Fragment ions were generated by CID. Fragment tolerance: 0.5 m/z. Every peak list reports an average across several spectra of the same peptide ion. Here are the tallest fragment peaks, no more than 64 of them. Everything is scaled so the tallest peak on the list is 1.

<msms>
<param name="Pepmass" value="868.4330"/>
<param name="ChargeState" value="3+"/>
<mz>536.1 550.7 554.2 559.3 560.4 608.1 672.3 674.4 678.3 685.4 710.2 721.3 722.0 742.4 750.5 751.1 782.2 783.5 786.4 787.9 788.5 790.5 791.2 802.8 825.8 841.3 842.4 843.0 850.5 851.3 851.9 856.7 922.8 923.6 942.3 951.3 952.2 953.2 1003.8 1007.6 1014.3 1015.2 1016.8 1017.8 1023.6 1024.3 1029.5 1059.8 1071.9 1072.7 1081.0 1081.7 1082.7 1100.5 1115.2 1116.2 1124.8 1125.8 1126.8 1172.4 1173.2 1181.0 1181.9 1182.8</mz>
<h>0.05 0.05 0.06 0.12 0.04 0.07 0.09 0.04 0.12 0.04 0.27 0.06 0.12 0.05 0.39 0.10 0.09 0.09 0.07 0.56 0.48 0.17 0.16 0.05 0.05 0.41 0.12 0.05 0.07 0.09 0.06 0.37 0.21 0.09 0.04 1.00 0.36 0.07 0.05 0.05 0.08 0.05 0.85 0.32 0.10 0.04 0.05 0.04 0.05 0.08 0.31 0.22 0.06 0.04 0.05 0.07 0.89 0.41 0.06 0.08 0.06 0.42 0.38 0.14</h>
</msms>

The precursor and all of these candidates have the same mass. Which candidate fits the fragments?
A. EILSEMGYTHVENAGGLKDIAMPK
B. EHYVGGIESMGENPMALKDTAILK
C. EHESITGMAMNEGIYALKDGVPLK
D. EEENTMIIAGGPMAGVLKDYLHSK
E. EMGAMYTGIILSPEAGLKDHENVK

(A)
Count the b and y ions that match: 21 for A, 7 for B, 2 for C, 2 for D and 4 for E.

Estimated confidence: 0.99
Annotated peaks:
- y5, 559.3
- y5+i, 560.4
- y13^2 or y19-H2O^3, 672.3
- y6, 674.4
- y19^3, 678.3
- b6-H2O, 685.4
- y14^2, 722.0
- b7-H2O, 742.4
- b14^2 or y22^3, 787.9
- y15^2, 790.5
- y16^2, 841.3
- y17^2, 922.8
- y18^2, 951.3
- y19^2, 1016.8
- y10, 1029.5
- y20^2, 1081.0
- y11, 1100.5
- b21^2, 1115.2
- y21^2, 1124.8
- y22^2 or b22^2, 1181.0